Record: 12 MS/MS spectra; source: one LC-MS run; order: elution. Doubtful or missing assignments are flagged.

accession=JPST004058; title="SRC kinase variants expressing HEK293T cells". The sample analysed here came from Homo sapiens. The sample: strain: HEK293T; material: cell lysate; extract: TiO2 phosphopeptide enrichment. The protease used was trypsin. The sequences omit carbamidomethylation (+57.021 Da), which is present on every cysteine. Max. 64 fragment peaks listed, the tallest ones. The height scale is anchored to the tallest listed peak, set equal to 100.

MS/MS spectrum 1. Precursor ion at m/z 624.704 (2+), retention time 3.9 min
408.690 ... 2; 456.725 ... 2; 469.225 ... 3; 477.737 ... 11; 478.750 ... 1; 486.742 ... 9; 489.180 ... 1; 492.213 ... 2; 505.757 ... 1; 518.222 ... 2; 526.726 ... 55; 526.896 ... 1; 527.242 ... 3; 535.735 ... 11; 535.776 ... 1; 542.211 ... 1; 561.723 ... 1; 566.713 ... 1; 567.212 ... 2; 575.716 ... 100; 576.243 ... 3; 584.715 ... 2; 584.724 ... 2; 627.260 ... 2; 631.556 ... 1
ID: S[Phospho]RS[Phospho]MS[Phospho]RER
Estimated probability: 65%
Other candidates: -
Precursor neutral mass: 1247.393 Da
Assignments: 575.716 [prec-H3PO4²⁺], 492.213 [y7-H3PO4²⁺], 627.260 [y4]

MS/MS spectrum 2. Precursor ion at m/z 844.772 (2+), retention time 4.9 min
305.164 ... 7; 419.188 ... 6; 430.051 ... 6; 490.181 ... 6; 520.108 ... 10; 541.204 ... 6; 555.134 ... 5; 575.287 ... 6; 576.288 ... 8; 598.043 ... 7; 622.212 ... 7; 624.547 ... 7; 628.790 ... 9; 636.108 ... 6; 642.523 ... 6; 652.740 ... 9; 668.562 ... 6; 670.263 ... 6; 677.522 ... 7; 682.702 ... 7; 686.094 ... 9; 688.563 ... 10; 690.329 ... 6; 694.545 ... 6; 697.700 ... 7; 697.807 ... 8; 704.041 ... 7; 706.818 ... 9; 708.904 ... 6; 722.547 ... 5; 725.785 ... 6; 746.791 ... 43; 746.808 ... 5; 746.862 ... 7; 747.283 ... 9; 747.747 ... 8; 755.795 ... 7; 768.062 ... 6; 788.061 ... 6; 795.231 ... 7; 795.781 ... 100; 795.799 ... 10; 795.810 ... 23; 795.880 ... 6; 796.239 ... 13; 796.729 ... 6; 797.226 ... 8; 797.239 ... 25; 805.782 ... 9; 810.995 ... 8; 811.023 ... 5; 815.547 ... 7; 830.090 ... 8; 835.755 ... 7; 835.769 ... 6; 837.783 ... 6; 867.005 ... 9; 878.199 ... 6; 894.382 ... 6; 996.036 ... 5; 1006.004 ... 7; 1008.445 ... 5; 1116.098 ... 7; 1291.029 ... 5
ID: RS[Phospho]PS[Phospho]S[Phospho]EDDRDER
Estimated probability: 60%
Other candidates: -
Precursor neutral mass: 1687.529 Da
Assignments: 795.781 [prec-H3PO4²⁺], 835.769 [prec-H2O²⁺], 690.329 [y5], 490.181 [b4-H3PO4], 575.287 [y4], 419.188 [y3]

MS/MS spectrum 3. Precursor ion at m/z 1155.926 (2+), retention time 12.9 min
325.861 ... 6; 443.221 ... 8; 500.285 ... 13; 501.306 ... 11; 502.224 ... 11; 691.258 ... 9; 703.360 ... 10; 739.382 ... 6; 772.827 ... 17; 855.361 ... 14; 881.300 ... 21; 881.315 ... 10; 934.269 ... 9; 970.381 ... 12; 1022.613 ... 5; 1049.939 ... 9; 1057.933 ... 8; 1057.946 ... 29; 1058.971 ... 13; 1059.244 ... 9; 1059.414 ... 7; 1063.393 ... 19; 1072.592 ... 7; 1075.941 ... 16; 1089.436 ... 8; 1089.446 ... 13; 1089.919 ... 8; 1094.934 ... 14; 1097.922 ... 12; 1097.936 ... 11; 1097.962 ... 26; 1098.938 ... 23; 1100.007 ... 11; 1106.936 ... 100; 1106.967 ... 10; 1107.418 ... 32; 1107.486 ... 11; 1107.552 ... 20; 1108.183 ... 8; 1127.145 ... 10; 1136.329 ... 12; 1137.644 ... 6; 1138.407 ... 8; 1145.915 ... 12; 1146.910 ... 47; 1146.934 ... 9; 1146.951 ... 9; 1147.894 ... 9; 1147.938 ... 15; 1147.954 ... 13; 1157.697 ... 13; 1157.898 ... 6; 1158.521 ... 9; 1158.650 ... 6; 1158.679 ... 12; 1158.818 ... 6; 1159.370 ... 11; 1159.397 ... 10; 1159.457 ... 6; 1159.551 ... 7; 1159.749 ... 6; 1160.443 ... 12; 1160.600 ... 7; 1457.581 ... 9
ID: GQSQTS[Phospho]PDHRS[Phospho]DTSS[Phospho]PEVR
Estimated probability: 75%
Other candidates: GQSQTS[Phospho]PDHRS[Phospho]DTS[Phospho]SPEVR (prob. 5%)
Too few site-determining ions to place the modification firmly.
Precursor neutral mass: 2309.837 Da
Assignments under the best match: 1106.936 [prec-H3PO4²⁺], 1146.910 [prec-H2O²⁺], 881.300 [b8], 1063.393 [y17²⁺], 772.827 [y13-H3PO4²⁺], 855.361 [y7], 500.285 [y4], 970.381 [y8], 502.224 [b5]

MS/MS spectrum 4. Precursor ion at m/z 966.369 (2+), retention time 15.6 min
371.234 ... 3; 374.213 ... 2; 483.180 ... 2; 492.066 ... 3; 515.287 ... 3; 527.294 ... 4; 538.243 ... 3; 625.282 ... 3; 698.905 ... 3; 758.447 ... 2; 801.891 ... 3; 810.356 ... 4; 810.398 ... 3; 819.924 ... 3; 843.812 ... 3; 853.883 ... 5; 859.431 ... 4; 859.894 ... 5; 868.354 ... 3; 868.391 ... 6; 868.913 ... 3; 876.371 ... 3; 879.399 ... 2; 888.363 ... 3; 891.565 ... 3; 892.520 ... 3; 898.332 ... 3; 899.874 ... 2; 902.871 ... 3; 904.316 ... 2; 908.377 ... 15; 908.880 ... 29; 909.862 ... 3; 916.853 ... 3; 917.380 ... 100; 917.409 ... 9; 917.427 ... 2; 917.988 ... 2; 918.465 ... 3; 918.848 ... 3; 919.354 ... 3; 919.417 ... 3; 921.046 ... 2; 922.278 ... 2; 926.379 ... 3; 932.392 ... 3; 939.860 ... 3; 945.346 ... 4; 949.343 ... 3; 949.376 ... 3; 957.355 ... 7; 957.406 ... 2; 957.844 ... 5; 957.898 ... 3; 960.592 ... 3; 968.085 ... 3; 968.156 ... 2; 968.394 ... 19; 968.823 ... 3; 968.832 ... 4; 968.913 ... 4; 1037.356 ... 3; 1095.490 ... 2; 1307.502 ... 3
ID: SSARLS[Phospho]QSS[Phospho]QDSS[Phospho]PVR
Estimated probability: 15%
Other candidates: SSARLS[Phospho]QS[Phospho]SQDSS[Phospho]PVR (prob. 15%)
Too few site-determining ions to place the modification firmly.
Precursor neutral mass: 1930.723 Da
Assignments under the best match: 917.380 [prec-H3PO4²⁺], 957.355 [prec-H2O²⁺], 957.844 [prec-NH3²⁺], 810.356 [b7], 527.294 [y5-H3PO4], 843.812 [y13²⁺], 371.234 [y3], 515.287 [b5], 625.282 [y5], 538.243 [y4], 868.354 [y7]

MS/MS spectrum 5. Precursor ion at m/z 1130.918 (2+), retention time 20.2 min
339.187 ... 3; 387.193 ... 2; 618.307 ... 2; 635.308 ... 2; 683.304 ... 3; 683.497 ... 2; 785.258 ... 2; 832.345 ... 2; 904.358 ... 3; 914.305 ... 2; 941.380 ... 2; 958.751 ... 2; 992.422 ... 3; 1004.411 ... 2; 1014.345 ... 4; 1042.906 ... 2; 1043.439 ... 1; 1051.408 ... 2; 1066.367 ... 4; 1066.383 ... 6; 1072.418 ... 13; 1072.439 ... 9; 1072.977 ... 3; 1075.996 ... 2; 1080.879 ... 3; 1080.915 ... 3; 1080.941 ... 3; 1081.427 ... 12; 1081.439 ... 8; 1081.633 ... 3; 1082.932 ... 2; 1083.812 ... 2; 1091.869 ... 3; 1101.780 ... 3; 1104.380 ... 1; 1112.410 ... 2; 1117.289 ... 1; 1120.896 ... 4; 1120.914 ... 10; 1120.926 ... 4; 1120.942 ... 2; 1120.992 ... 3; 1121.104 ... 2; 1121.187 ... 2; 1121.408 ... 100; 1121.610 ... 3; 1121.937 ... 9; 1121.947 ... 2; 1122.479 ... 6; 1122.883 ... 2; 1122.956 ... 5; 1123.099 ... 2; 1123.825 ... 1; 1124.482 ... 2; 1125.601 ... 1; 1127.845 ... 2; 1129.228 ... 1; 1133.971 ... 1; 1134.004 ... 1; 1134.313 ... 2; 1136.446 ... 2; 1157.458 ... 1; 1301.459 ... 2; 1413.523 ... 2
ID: EDDPSYEQSS[Phospho]GEDDGGHVEK as its M+1 isotope
Estimated probability: 20%
Other candidates: EDDPSYEQS[Phospho]SGEDDGGHVEK as its M+1 isotope (prob. 20%); EDDPSY[Phospho]EQSSGEDDGGHVEK as its M+1 isotope (prob. 10%); EDDPS[Phospho]YEQSSGEDDGGHVEK as its M+1 isotope (prob. 5%)
Too few site-determining ions to place the modification firmly.
Precursor neutral mass: 2259.821 Da (M+1 peak)
Assignments under the best match: 1121.408 [prec-H2O²⁺], 1081.427 [prec-H3PO4²⁺]

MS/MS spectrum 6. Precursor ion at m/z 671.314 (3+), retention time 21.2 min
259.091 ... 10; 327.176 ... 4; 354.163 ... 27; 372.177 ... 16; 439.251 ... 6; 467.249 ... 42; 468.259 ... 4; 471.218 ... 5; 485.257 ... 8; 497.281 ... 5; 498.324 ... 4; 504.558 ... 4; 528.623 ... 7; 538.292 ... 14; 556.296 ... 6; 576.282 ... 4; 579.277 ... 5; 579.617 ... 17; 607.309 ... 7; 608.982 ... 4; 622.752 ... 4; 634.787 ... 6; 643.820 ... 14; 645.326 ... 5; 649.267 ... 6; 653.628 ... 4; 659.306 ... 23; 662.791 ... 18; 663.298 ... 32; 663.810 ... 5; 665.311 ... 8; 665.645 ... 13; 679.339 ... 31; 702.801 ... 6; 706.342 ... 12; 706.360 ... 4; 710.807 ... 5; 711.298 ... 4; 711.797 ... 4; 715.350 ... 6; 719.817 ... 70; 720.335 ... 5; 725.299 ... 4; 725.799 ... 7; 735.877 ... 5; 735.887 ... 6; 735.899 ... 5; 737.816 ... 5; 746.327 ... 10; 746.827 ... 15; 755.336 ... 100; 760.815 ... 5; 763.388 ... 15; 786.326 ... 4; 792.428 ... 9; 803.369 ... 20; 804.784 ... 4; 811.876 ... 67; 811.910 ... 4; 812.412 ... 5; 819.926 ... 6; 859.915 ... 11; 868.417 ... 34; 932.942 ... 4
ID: not identified
Precursor neutral mass: 2010.920 Da

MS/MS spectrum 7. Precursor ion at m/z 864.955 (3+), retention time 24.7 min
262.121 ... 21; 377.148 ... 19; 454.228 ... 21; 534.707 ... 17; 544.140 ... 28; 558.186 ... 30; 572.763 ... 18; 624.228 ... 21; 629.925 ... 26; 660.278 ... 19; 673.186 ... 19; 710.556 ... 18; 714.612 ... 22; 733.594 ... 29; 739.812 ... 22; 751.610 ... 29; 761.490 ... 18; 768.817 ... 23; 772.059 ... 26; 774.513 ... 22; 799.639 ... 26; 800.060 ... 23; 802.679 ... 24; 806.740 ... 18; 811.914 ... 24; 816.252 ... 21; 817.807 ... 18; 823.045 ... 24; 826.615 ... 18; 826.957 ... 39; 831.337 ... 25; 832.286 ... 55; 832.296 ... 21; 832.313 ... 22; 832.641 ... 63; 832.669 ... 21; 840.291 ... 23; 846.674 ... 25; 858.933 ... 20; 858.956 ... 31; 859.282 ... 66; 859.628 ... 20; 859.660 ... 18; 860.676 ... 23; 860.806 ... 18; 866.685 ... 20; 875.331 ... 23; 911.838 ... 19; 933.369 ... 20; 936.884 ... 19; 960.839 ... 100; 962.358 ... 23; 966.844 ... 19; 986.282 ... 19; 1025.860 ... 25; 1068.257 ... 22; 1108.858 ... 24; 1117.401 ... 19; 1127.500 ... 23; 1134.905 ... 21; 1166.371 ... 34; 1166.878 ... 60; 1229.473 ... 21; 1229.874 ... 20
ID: FNDS[Phospho]EGDDT[Phospho]EETEDY[Phospho]RQFR
Estimated probability: 10%
Other candidates: FNDS[Phospho]EGDDTEET[Phospho]EDY[Phospho]RQFR (prob. 10%)
Too few site-determining ions to place the modification firmly.
Precursor neutral mass: 2591.843 Da
Assignments under the best match: 960.839 [y14²⁺], 859.282 [prec-NH3³⁺], 1166.878 [y17²⁺ M+1], 1166.371 [y17²⁺], 858.956 [prec-H2O³⁺], 544.140 [b4], 1108.858 [y16²⁺], 832.296 [prec-H3PO4³⁺], 262.121 [b2], 377.148 [b3], 673.186 [b5]

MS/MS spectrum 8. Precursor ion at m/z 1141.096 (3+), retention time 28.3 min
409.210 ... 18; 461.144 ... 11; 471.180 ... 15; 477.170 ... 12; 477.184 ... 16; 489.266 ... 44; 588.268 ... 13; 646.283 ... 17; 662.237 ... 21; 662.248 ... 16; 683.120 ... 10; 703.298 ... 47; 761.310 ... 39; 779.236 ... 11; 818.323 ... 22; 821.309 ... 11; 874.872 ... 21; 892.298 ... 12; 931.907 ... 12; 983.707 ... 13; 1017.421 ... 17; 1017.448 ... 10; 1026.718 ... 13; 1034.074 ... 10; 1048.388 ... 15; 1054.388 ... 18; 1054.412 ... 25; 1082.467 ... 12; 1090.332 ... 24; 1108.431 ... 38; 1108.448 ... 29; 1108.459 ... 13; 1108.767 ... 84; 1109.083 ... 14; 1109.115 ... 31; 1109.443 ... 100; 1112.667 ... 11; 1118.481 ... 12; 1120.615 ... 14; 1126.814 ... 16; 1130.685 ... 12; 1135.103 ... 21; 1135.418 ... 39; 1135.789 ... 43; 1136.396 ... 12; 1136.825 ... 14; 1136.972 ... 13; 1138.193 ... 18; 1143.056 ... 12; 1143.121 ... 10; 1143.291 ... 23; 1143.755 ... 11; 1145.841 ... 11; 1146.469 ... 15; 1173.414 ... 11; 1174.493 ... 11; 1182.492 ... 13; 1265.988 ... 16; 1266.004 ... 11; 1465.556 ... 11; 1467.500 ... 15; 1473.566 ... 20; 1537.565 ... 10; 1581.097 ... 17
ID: DSS[Phospho]GEDADDEES[Phospho]HY[Phospho]AVGAAGESVQRKGCVR
Estimated probability: 10%
Other candidates: DS[Phospho]SGEDADDEES[Phospho]HY[Phospho]AVGAAGESVQRKGCVR (prob. 10%); DS[Phospho]S[Phospho]GEDADDEESHY[Phospho]AVGAAGESVQRKGCVR (prob. 5%); DSSGEDADDEES[Phospho]HY[Phospho]AVGAAGES[Phospho]VQRKGCVR (prob. 5%)
Too few site-determining ions to place the modification firmly.
Precursor neutral mass: 3420.266 Da
Assignments under the best match: 1108.767 [prec-H3PO4³⁺ M+1], 1135.418 [prec-NH3³⁺], 1108.431 [prec-H3PO4³⁺], 1135.103 [prec-H2O³⁺]

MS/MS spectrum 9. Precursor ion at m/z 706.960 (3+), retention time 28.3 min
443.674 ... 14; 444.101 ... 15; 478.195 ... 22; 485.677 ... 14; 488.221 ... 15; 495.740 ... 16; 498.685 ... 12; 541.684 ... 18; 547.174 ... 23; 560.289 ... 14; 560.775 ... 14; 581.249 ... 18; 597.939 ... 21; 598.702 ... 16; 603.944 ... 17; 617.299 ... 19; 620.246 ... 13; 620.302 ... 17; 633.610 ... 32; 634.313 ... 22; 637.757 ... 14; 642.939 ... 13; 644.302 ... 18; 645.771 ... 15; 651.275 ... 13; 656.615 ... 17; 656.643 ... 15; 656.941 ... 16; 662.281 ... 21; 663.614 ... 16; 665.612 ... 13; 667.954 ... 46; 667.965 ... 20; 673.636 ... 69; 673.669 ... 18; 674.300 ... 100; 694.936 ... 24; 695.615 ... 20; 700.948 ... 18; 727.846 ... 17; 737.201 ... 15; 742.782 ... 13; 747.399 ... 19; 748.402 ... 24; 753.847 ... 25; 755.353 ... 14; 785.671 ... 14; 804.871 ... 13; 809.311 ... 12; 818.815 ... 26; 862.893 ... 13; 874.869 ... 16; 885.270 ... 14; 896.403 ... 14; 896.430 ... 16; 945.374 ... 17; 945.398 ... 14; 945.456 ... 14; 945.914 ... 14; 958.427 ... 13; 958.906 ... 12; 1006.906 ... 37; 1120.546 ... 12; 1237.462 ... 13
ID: NNS[Phospho]NTCNIENELEDSRK as its M+2 isotope
Estimated probability: 30%
Other candidates: NNSNT[Phospho]CNIENELEDSRK as its M+2 isotope (prob. 5%)
Too few site-determining ions to place the modification firmly.
Precursor neutral mass: 2117.858 Da (M+2 peak)
Assignments under the best match: 673.636 [prec-H3PO4³⁺], 753.847 [y12²⁺], 748.402 [y6 M+1], 634.313 [y5], 617.299 [y5-NH3], 747.399 [y6], 495.740 [y8²⁺], 885.270 [b7]

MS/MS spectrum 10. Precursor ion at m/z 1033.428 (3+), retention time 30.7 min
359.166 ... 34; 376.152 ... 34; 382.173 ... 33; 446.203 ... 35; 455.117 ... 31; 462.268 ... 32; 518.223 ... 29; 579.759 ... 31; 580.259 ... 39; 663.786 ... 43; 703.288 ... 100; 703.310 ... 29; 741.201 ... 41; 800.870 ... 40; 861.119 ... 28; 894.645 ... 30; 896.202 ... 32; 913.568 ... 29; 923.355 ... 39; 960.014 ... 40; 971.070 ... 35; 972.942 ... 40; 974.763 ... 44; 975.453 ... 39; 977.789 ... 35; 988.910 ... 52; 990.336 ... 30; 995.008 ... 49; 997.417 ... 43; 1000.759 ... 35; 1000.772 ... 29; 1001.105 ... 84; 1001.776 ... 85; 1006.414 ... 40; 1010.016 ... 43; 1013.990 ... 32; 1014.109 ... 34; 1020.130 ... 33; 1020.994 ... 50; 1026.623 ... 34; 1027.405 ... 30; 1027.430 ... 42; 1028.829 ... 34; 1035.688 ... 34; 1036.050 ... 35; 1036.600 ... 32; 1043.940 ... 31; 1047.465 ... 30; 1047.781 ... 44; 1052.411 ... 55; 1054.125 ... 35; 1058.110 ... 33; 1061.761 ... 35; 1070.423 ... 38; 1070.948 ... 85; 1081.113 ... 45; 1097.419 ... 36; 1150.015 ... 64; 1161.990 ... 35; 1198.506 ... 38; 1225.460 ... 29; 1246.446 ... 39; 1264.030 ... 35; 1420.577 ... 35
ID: TSADAQEPASPVVS[Phospho]PQQS[Phospho]PPTS[Phospho]PHTWR
Estimated probability: 30%
Other candidates: -
Precursor neutral mass: 3097.262 Da
Assignments: 703.288 [b7], 1070.948 [y17²⁺], 1001.105 [prec-H3PO4³⁺ M+1], 1027.430 [prec-H2O³⁺], 580.259 [y9²⁺ M+1], 923.355 [y14²⁺], 1198.506 [y20²⁺], 1420.577 [b14], 579.759 [y9²⁺], 1000.772 [prec-H3PO4³⁺]

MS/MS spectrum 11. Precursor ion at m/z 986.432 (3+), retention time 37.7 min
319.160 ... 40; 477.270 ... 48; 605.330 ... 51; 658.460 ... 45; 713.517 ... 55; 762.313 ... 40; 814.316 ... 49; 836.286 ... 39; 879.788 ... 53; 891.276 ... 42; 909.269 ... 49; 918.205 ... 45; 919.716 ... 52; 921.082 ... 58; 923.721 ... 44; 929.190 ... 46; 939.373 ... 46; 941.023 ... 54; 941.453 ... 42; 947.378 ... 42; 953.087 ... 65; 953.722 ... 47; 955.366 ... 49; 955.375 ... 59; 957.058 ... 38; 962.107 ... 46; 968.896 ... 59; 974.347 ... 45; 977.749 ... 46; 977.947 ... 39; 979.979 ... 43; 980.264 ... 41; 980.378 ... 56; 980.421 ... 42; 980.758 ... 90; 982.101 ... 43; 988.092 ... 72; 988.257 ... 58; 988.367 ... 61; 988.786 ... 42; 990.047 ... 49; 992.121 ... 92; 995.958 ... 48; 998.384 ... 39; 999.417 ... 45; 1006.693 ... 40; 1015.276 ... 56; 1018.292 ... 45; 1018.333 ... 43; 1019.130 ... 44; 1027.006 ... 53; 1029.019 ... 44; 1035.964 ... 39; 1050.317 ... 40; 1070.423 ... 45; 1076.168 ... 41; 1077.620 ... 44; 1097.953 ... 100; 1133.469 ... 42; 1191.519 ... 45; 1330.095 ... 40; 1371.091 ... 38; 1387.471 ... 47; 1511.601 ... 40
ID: TVYLQSALSSSTS[Phospho]AEKFPS[Phospho]PHPS[Phospho]PAK
Estimated probability: 10%
Other candidates: TVYLQSALS[Phospho]SSTSAEKFPS[Phospho]PHPS[Phospho]PAK (prob. 10%); TVYLQSALSSS[Phospho]TSAEKFPS[Phospho]PHPS[Phospho]PAK (prob. 5%); TVYLQSALSS[Phospho]STSAEKFPS[Phospho]PHPS[Phospho]PAK (prob. 5%)
Too few site-determining ions to place the modification firmly.
Precursor neutral mass: 2956.274 Da
Assignments under the best match: 1097.953 [y19²⁺], 980.758 [prec-NH3³⁺], 980.378 [y8], 605.330 [b5], 477.270 [b4], 1133.469 [y20²⁺], 980.421 [prec-H2O³⁺], 1330.095 [y24-H3PO4²⁺]

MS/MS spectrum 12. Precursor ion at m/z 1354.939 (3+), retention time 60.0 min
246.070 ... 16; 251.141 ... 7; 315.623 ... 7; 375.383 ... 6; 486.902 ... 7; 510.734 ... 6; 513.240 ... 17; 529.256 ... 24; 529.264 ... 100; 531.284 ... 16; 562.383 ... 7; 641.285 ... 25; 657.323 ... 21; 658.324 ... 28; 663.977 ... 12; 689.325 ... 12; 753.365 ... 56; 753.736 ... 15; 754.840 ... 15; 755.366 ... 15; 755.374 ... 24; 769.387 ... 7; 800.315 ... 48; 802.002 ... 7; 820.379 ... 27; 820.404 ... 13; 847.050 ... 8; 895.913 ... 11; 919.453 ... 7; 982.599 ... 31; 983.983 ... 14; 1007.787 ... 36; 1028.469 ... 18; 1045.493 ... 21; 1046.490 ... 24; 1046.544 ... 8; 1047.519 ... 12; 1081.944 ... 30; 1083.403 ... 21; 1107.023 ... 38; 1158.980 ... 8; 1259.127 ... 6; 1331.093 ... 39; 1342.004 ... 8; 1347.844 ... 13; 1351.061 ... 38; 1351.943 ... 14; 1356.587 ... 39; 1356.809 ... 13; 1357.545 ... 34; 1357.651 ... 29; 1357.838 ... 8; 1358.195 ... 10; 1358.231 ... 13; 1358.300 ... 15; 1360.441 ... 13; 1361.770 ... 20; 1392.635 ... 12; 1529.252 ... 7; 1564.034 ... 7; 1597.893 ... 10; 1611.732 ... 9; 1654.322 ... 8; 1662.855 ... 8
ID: KDPEERPTFEYLQSFLEDY[Phospho]FTATEPQYQPGENL as its M+1 isotope
Estimated probability: 35%
Other candidates: KDPEERPTFEYLQSFLEDYFTAT[Phospho]EPQYQPGENL as its M+1 isotope (prob. 10%); KDPEERPTFEYLQS[Phospho]FLEDYFTATEPQYQPGENL as its M+1 isotope (prob. 10%); KDPEERPTFEYLQSFLEDYFT[Phospho]ATEPQYQPGENL as its M+1 isotope (prob. 5%)
Too few site-determining ions to place the modification firmly.
Precursor neutral mass: 4061.795 Da (M+1 peak)
Assignments under the best match: 529.264 [y5], 753.365 [b12²⁺], 658.324 [y6 M+1], 820.379 [y7], 1046.490 [b17-H2O²⁺], 1045.493 [y9], 657.323 [y6], 1028.469 [y9-NH3], 755.366 [b6], 1392.635 [b11]